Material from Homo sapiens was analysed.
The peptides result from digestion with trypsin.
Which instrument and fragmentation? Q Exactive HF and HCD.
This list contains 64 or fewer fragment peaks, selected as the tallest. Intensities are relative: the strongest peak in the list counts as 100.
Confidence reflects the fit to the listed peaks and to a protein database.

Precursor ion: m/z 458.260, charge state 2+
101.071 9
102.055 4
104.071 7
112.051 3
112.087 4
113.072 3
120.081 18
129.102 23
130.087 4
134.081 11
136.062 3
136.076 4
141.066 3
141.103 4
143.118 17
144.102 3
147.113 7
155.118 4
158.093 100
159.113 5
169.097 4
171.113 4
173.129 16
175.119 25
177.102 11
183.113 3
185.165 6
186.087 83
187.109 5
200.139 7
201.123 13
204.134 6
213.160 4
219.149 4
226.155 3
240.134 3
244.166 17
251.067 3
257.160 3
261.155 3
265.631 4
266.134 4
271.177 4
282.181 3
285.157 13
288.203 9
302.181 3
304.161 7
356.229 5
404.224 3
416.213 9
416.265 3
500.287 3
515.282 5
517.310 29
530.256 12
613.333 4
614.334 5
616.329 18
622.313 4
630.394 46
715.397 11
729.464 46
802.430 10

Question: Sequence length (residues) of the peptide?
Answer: 8 amino acid residues.

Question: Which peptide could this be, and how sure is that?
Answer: LSVTVD(cam)PK 90%

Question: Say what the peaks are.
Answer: y1 at 147.113, y2 at 244.166, y3 at 416.213, y4 at 515.282, y5 at 616.329, y6 at 715.397, y7 at 802.430, b2 at 201.123, y1-H2O at 129.102, y1-NH3 at 130.087, y2-H2O at 226.155, b2-H2O at 183.113, b3-H2O at 282.181, a2 at 173.129

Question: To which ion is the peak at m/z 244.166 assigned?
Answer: The peak at m/z 244.166 belongs to y2, i.e. the last 2 residues (PK), charge 1+.

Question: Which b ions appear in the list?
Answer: b2.